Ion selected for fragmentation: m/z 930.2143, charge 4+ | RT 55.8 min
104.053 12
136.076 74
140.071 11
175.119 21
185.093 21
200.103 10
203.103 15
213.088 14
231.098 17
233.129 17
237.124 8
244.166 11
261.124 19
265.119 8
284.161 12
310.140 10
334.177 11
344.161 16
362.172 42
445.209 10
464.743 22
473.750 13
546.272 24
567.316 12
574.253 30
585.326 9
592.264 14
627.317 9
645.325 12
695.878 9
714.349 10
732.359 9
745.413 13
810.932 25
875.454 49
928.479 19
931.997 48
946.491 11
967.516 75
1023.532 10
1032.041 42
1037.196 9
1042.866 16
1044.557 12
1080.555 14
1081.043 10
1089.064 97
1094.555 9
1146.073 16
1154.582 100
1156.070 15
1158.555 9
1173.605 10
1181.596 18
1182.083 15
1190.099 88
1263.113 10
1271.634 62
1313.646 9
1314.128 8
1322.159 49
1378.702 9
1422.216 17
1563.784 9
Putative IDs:
- ETPYTPSVSLTYAMNEALEMVLEEGLENRFKR, almost certain
Mods: none
Theoretical neutral mass: 3716.8066 Da
Backbone bonds with an ion: 17 of 31
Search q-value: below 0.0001
Protein match: Aspartate aminotransferase (aspC, Q6M080)
Organism: Methanococcus maripaludis
Neutral mass: 3716.828 Da
What each peak is:
* 104.053 = immonium M
* 136.076 = immonium Y
* 175.119 = y(1)
* 185.093 = int(PS)
* 203.103 = a(2)
* 213.088 = b(2)-H2O
* 231.098 = b(2)
* 233.129 = int(PY-CO)
* 237.124 = int(YT-CO)
* 261.124 = int(PY)
* 265.119 = int(YT)
* 284.161 = int(PSV)
* 310.140 = b(3)-H2O
* 344.161 = int(TPY-H2O)
* 362.172 = int(TPY)
* 574.253 = b(5)-H2O
* 585.326 = int(PSVSLT)
* 592.264 = b(5)
* 645.325 = int(PYTPSV)
* 695.878 = y(11)++
* 745.413 = y(12)++
* 810.932 = y(13)++
* 875.454 = y(14)++
* 931.997 = y(15)++
* 967.516 = y(16)++
* 1023.532 = y(17)-NH3++
* 1032.041 = y(17)++
* 1042.866 = y(27)+++
* 1080.555 = y(18)-NH3++
* 1089.064 = y(18)++
* 1146.073 = y(19)-NH3++
* 1154.582 = y(19)++
* 1181.596 = y(20)-NH3++
* 1190.099 = y(20)++
* 1263.113 = y(21)-NH3++
* 1271.634 = y(21)++
* 1313.646 = y(22)-NH3++
* 1322.159 = y(22)++
* 1378.702 = y(23)++
* 1422.216 = y(24)++
* 1563.784 = y(27)++

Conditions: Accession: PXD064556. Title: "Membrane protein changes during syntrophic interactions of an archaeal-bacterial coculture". Organisms in this study: Nitratidesulfovibrio vulgaris str. Hildenborough and Methanococcus maripaludis S2. Proteolytic enzyme: trypsin. The mass spectrometer used was Orbitrap Exploris 480, with HCD as the fragmentation method.